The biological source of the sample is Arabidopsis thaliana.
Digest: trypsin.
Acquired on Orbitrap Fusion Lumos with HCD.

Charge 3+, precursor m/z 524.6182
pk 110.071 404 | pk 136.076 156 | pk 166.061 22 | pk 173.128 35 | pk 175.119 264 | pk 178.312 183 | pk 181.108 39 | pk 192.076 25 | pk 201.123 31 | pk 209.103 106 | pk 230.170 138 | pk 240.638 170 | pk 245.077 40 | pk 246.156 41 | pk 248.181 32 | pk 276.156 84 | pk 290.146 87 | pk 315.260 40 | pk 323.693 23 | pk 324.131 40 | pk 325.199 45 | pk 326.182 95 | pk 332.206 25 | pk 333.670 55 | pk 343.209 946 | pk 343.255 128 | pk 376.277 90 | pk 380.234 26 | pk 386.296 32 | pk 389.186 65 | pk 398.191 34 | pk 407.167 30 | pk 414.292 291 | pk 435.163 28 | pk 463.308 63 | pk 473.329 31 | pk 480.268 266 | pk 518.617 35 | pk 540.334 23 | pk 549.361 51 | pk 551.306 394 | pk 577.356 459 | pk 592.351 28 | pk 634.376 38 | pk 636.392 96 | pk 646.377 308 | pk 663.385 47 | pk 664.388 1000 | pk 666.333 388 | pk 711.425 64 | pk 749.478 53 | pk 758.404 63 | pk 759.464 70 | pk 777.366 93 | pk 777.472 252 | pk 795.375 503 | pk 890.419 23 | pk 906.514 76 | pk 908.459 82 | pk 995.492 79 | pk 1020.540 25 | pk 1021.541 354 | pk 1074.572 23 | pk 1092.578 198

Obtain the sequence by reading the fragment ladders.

Precursor at m/z 524.6182 and 3+, hence neutral mass 1570.833 Da.

In the y series, reading runs from the C-terminus and begins at water plus a proton (19.018):
y1 175.119: +156.101 = R
y2 246.156: +71.037 = A
y3 343.209: +97.053 = P
y4 480.268: +137.059 = H
y5 551.306: +71.038 = A
y6 666.333: +115.027 = D
y7 795.375: +129.042 = E
y8 908.459: +113.084 = L/I
y9 995.492: +87.033 = S
The last y ion falls 576.35 short of MH+, which corresponds to residues not identified by this step

b-ion ladder, read starting at the N-terminus, from a single proton (1.007):
b1 343.255: +342.248 = L/I with the terminal +229.16
b2 414.292: +71.037 = A
b3 577.356: +163.064 = Y
b4 664.388: +87.032 = S
b5 777.472: +113.084 = L/I
b6 906.514: +129.042 = E
b7 1021.541: +115.027 = D
b8 1092.578: +71.037 = A

The matched peptide is [TMT6plex]-LAYSIEDAHPAR, calculated mass 1570.831 Da. Note that the steps do not separate L from I.

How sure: 0.99
Assigned peaks:
- y1, 175.119
- y2, 246.156
- y3, 343.209
- y4, 480.268
- y4++, 240.638
- y5, 551.306
- y5++, 276.156
- y6, 666.333
- y6++, 333.670
- y7, 795.375
- y7++, 398.191
- y8, 908.459
- y9, 995.492
- b1, 343.255
- b2, 414.292
- b3, 577.356
- b4, 664.388
- b5, 777.472
- b6, 906.514
- b7, 1021.541
- b8, 1092.578
- y3-H2O, 325.199
- y3-NH3, 326.182
- y7-H2O, 777.366
- y7-H2O++, 389.186
- b4-H2O, 646.377
- b5-H2O, 759.464
- b8-H2O, 1074.572
- a1, 315.260
- a2, 386.296
- a3, 549.361
- a4, 636.392
- a5, 749.478
- precursor-H2O+++, 518.617
- int(SI-CO), 173.128
- int(AH-CO), 181.108
- int(SI), 201.123
- int(AH), 209.103
- int(ED), 245.077
- int(DAH), 324.131
- imm(H), 110.071
- imm(Y), 136.076
- tag ion, 230.170